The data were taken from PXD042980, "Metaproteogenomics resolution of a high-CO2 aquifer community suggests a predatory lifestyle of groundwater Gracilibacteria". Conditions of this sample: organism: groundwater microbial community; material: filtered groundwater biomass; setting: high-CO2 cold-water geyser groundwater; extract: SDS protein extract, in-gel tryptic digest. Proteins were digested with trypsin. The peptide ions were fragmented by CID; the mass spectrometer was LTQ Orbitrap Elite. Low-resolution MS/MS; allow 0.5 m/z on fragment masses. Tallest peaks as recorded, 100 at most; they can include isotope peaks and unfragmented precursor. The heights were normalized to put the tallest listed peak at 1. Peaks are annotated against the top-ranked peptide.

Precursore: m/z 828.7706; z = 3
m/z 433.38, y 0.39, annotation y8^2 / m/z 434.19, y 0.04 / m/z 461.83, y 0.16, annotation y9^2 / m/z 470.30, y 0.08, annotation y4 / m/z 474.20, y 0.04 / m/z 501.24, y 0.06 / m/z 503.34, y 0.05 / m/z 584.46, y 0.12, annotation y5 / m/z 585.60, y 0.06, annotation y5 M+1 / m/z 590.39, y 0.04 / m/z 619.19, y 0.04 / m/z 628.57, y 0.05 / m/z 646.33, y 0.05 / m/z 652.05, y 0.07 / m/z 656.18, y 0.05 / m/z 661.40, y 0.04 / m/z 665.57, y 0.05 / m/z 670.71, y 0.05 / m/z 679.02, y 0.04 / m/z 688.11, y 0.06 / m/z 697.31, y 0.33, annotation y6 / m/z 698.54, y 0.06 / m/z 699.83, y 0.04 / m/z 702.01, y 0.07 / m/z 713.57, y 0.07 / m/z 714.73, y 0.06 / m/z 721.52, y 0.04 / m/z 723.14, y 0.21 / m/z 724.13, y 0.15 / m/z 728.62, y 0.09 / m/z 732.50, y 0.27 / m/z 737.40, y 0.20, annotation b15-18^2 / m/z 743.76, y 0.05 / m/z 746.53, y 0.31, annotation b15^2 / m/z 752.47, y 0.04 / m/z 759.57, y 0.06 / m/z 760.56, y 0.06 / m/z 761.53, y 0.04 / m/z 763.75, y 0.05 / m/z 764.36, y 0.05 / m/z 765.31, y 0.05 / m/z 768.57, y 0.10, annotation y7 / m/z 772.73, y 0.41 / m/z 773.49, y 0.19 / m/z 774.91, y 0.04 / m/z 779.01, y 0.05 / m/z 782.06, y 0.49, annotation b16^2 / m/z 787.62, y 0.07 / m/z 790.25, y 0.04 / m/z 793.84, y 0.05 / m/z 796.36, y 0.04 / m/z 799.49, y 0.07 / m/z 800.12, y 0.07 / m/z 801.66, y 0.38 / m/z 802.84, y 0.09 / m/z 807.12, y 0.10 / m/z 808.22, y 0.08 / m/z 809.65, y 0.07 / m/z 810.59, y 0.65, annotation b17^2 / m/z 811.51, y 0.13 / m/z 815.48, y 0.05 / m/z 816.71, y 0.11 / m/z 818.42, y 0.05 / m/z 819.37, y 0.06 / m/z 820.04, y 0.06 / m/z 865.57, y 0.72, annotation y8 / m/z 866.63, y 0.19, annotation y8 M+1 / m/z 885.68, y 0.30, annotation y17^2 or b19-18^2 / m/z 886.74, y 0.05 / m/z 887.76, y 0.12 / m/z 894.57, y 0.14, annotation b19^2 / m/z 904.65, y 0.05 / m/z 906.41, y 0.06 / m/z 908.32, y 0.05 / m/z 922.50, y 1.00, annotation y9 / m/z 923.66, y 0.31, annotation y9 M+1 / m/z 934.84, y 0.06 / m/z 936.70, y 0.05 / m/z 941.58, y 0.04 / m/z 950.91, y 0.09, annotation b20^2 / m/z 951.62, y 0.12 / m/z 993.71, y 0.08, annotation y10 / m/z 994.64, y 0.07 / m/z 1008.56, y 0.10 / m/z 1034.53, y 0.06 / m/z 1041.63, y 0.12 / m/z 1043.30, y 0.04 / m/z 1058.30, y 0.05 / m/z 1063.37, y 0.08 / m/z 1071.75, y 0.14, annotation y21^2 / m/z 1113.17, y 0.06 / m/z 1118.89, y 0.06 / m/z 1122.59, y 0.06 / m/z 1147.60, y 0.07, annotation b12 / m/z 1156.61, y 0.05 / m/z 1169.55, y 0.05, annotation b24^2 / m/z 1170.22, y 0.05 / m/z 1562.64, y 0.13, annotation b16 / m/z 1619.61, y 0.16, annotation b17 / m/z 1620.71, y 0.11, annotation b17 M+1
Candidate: AAVTGDTVGDPYKDTAGPAINPLIK (0.99)
Modifications: none
Calculated monoisotopic mass: 2483.2908 Da
Precursor error: -0.3 ppm
Cleavages seen: 10 of 24
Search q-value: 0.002
Observed mass: 2483.290 Da
Residues the ladder does not order: A1-T4, G5-Y12, K13-T15, P22-I24